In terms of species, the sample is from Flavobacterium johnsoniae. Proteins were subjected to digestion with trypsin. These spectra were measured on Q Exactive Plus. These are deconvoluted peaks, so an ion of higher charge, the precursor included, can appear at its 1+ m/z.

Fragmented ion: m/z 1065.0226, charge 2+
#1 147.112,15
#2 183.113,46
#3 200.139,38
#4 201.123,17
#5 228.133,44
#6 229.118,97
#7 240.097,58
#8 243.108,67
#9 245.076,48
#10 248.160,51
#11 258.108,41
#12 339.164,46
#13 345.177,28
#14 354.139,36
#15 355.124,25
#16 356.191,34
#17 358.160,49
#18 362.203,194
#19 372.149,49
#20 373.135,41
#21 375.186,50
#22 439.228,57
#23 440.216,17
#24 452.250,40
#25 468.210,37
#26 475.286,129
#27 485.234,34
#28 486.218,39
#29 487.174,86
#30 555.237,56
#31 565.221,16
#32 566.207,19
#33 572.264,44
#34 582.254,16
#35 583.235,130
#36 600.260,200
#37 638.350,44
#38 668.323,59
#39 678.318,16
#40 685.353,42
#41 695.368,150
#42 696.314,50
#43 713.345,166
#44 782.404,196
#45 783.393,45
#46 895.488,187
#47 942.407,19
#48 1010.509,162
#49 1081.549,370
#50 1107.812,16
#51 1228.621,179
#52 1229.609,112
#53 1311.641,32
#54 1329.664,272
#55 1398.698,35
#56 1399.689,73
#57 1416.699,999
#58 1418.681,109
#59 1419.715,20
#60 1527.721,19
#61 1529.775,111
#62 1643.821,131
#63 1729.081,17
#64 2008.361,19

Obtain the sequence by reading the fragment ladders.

Precursor m/z 1065.0226 at 2+ works out to 2128.031 Da neutral mass.

y ions, from the C-terminus, starting at water plus a proton (19.018):
y1 147.112: +128.094 = K
y2 248.160: +101.048 = T
y3 362.203: +114.043 = N
y4 475.286: +113.083 = L/I
y5 638.350: +163.064 = Y
y6 695.368: +57.018 = G
y7 782.404: +87.036 = S
y8 895.488: +113.084 = L/I
y9 1010.509: +115.021 = D
y10 1081.549: +71.040 = A
y11 1228.621: +147.072 = F
y12 1329.664: +101.043 = T
y13 1416.699: +87.035 = S
y14 1529.775: +113.076 = L/I
y15 1643.821: +114.046 = N
From the last y ion up to MH+: 485.22 = a gap that this step does not resolve

With a proton (1.007) as the starting point, the b ladder from the N-terminus reads:
b2 229.118: +228.111 = a gap, perhaps D + L/I, or E + V, or M + P
b3 358.160: +129.042 = E
b4 486.218: +128.058 = Q
b5 600.260: +114.042 = N
b6 713.345: +113.085 = L/I

These steps get as far as (228.111 Da)EQNLSTFADLSGYLNTK, leaving the gaps open. Any L could be I.

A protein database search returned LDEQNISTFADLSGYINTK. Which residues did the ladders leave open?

228.111: LD, 228.111 by calculation
The peptide's calculated mass is 2128.032 Da.

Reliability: 99%
Peak identities: 147.112 y1, 200.139 internal NI-CO, 201.123 a2, 228.133 internal NI, 229.118 b2, 240.097 internal EQ-H2O, 243.108 internal QN, 245.076 internal DE, 248.160 y2, 258.108 internal EQ, 345.177 y3-NH3, 354.139 internal EQN-H2O, 355.124 internal DEQ-H2O, 356.191 internal QNI, 358.160 b3, 362.203 y3, 372.149 internal EQN, 373.135 internal DEQ, 468.210 b4-H2O, 475.286 y4, 485.234 internal EQNI, 486.218 b4, 487.174 internal DEQN, 572.264 a5, 582.254 b5-H2O, 583.235 b5-NH3, 600.260 b5, 638.350 y5, 685.353 a6, 695.368 y6, 696.314 b6-NH3, 713.345 b6, 782.404 y7, 895.488 y8, 1010.509 y9, 1081.549 y10, 1228.621 y11, 1329.664 y12, 1398.698 y13-H2O, 1416.699 y13, 1529.775 y14, 1643.821 y15